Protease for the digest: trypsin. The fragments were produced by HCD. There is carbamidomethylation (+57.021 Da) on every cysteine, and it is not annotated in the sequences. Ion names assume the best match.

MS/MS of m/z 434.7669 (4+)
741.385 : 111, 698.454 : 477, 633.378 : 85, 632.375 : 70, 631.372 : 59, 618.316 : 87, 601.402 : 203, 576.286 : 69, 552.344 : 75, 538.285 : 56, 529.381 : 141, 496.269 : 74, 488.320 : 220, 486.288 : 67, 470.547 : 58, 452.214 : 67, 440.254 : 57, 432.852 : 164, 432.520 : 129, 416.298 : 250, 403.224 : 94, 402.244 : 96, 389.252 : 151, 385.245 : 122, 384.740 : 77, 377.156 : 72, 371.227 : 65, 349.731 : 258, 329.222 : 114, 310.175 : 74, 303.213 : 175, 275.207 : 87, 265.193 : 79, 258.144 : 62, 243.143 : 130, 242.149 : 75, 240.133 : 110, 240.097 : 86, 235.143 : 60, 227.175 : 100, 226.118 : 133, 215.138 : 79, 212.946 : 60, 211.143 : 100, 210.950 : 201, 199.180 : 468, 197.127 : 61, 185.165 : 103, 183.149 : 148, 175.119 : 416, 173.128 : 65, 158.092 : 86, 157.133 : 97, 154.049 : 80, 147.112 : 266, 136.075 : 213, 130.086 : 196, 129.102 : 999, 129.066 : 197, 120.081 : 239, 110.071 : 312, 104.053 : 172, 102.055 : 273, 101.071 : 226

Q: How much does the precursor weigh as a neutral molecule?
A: 1735.038 Da, where the mass equals 4 times (m/z − 1.00728).

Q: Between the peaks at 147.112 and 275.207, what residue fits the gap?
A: The residue mass of lysine (K) is 128.095, which matches the gap of 128.095.

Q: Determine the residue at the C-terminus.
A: Lysine [K].

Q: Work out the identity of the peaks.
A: 101.07: immonium Q | 102.06: immonium E | 129.10: y1-H2O | 130.09: y1-NH3 | 147.11: y1 | 199.18: a2 | 227.18: b2 | 275.21: y2 | 349.73: y6^2 | 371.23: int IEK | 389.25: y3 | 488.32: y4 | 601.40: y5 | 698.45: y6

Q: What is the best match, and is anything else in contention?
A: IIEKIQGANAPLVNKK
P(correct): 99%
Also possible: none close

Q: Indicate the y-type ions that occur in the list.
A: y1, y2, y3, y4, y5 and y6.

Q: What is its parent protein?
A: Thioredoxin domain-containing protein 3 (NME8, Q8N427), residues 94 to 109.

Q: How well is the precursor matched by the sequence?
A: Calculated m/z: 434.7662; error: +1.7 ppm.

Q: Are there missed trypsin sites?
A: The peptide has 2, after K4 and K15.